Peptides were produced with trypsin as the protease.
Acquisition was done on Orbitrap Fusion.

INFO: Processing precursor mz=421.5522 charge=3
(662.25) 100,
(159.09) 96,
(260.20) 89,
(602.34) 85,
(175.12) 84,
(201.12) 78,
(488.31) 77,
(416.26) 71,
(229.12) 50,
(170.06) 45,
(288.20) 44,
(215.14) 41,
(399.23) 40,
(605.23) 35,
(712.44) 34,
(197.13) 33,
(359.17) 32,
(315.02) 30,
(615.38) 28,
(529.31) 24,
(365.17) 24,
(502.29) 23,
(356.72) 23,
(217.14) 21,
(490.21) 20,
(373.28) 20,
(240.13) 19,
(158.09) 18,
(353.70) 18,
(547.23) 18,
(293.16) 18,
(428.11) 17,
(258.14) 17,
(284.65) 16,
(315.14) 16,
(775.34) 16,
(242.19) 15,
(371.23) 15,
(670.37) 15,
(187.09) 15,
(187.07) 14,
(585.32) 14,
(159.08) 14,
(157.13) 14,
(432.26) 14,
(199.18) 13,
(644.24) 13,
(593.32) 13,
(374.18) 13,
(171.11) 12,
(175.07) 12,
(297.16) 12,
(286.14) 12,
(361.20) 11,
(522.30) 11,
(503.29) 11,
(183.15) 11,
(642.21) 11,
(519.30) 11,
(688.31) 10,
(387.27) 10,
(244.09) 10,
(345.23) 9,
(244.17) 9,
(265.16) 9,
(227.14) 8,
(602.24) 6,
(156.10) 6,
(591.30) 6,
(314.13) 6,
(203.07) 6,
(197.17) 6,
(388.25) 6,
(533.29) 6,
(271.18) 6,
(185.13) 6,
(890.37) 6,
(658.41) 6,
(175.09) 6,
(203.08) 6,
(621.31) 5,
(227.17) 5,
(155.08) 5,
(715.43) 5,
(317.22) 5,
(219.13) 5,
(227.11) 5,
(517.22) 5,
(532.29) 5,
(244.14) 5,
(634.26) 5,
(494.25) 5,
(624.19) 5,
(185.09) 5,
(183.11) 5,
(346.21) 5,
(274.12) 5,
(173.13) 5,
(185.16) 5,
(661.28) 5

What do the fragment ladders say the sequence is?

The precursor appears at m/z 421.5522 with charge 3+; its neutral mass is 1261.635 Da.

y series read C-terminus first; origin at water plus a proton (19.018):
y2 260.20: +241.18 = a gap that may be K + L/I (this step gives no order)
y3 373.28: +113.08 = L/I
y4 488.31: +115.03 = D
y6 658.41: +170.10 = a gap that may be A + V, or G + L/I (this step gives no order)
Gap between the last y ion and the whole peptide (MH+): 604.23 = a gap that this step does not resolve

b ladder as read from the N-terminus, with a proton (1.007) as the base:
b2 203.07: +202.06 = a gap that may be A + M, or D + S (this step gives no order)
b3 359.17: +156.10 = R
b4 490.21: +131.04 = M
b5 605.23: +115.02 = D
b6 662.25: +57.02 = G
b7 775.34: +113.09 = L/I
b8 890.37: +115.03 = D
From: last b ion; to: whole peptide (MH+ - H2O); difference: 354.26 = a gap that this step does not resolve

Result: {202.06}RMDGLDL{241.18}, incomplete where a mass is shown. L is written for L/I.

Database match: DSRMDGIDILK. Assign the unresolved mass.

DS accounts for the 202.06 gap (calc. 202.059).
LK accounts for the 241.18 gap (calc. 241.179).
The peptide's calculated mass is 1261.634 Da.

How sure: confident
Marked peaks:
662.25 → b(6)
260.20 → y(2)
488.31 → y(4)
605.23 → b(5)
359.17 → b(3)
490.21 → b(4)
373.28 → y(3)
775.34 → b(7)
242.19 → y(2)-H2O
644.24 → b(6)-H2O
175.07 → a(2)
286.14 → internal-DGI
203.07 → b(2)
890.37 → b(8)
658.41 → y(6)
634.26 → a(6)